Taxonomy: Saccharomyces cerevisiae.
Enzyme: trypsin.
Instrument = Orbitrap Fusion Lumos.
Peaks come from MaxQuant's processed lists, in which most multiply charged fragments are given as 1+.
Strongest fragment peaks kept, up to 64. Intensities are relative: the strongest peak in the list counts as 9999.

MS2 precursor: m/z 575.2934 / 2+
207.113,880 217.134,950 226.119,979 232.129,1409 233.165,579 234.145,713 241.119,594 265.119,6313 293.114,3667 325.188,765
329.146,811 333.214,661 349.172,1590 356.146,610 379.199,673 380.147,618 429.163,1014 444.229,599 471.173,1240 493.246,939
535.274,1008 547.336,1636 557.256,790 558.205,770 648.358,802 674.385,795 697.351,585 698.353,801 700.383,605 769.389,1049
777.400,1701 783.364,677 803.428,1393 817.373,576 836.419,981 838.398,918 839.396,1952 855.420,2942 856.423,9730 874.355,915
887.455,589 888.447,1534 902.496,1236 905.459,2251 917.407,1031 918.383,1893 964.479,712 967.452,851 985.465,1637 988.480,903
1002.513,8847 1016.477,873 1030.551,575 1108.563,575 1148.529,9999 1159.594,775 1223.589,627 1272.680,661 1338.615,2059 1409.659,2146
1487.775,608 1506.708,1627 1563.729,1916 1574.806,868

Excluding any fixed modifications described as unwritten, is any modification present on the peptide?
The answer is no.

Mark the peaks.
234.145 -> y2+, 333.214 -> y3+, 535.274 -> y5+, 648.358 -> y6+, 777.400 -> y7+, 905.459 -> y8+, 1002.513 -> y9+, 817.373 -> b7+, 887.455 -> y8-H2O+, 444.229 -> y8-H2O++, 493.246 -> y9-NH3++, 985.465 -> b9-H2O+, 217.134 -> a2+

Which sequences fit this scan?
FPQELSDVSK
How sure: high

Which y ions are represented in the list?
y2, y3, y5, y6, y7, y8 and y9.